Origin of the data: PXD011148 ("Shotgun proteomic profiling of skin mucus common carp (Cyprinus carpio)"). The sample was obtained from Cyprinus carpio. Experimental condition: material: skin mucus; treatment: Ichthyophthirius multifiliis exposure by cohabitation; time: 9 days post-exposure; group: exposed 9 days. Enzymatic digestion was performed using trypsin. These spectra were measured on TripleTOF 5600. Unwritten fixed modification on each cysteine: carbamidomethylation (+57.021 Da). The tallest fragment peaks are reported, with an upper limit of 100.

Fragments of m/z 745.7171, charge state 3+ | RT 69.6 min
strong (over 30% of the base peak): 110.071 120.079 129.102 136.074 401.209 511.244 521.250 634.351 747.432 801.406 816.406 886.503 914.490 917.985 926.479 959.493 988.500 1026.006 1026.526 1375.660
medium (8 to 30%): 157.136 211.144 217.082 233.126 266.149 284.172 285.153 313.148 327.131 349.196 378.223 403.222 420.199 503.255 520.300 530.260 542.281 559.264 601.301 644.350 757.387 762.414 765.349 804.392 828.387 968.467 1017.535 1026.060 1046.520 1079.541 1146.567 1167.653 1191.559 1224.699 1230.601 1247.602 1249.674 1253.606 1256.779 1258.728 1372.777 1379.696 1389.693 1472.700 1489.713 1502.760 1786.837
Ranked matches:
1. ALDTFEADREVGAIIITGSEK (very likely)
Mods: none; Chemical formula: C97H159N25O35; Mass error: -6.1 ppm; Bonds covered: 8 of 20; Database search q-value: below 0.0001
Explained peaks: F immonium = 120.079; y1-H2O = 129.102; a2 = 157.136; b4 = 401.209; y5-H2O = 503.255; y5 = 521.250; b5-H2O = 530.260; y6 = 634.351; y7 = 747.432; b15²⁺ = 801.406; y17²⁺ = 917.985; y18-H2O²⁺ = 959.493; y19²⁺ = 1026.006; b11 = 1247.602; y13 = 1372.777; b13 = 1375.660